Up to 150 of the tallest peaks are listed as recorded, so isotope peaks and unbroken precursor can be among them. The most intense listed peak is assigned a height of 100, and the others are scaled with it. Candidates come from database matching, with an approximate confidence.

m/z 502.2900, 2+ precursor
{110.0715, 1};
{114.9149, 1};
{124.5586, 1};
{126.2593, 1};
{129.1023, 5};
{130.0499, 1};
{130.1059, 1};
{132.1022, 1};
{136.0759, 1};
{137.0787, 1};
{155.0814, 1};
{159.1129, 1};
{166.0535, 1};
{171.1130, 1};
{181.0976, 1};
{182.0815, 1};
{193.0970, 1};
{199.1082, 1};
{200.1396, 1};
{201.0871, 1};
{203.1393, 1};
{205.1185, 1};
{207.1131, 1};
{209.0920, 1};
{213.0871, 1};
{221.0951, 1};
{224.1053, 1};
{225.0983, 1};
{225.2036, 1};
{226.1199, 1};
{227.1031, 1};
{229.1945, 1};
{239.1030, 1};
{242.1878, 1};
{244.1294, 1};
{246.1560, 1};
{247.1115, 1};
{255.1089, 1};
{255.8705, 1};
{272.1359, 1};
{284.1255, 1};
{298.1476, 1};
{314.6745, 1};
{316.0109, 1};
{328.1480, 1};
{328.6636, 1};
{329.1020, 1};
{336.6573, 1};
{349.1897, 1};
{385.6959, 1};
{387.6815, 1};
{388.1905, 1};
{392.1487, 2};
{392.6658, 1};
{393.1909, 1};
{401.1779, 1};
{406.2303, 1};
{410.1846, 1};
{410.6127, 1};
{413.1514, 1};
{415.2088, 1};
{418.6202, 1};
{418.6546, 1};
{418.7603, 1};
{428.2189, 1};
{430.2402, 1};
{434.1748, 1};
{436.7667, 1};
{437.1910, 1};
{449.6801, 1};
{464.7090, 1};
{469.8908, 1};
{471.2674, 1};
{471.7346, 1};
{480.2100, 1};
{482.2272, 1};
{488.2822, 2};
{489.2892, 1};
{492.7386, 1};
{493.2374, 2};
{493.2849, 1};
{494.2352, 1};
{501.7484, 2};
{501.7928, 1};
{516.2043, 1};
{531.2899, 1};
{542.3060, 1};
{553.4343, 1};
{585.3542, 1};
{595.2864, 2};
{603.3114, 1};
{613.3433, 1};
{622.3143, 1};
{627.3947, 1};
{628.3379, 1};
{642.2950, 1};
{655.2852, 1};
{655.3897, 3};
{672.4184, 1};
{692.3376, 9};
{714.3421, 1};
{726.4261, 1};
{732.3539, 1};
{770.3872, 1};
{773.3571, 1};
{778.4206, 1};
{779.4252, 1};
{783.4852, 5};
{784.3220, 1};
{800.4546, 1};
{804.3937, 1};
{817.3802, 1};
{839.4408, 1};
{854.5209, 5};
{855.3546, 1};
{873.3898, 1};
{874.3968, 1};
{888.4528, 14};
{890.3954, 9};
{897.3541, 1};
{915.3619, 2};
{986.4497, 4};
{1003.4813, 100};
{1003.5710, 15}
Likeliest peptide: RKADALKAM
Certainty: 90%
Mods: none; Explained intensity: 14%; Backbone bonds with an ion: 5 of 8; From protein: THO complex subunit 4 (ALYREF, Q86V81); Location: 155-163; Organism: Homo sapiens; Order not fixed by the main ion series: R1-D4
Fragment annotation: 221.0951 y2; 349.1897 y3; 418.7603 b8-H2O(2+); 471.2674 b4; 493.2849 prec-H2O(2+); 542.3060 b5; 627.3947 a6; 655.3897 b6; 783.4852 b7; 854.5209 b8; 1003.5710 prec
Probable co-eluting peptide: DREDREAL [z=2] - 132.1022 y1; 203.1393 y2; 272.1359 b2; 401.1779 b3; 488.2822 y4; 516.2043 b4; 603.3114 y5; 732.3539 y6; 888.4528 y7

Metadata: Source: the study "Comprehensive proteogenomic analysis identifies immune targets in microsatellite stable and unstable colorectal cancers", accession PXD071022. Sample organism: Homo sapiens. Experimental condition: material: primary tumor tissue (colon); clinical group: colorectal adenocarcinoma; extract: HLA class I peptides (W6/32 immunoprecipitation). Peptides analyzed as is, no protease digest. Instrument | Orbitrap Ascend.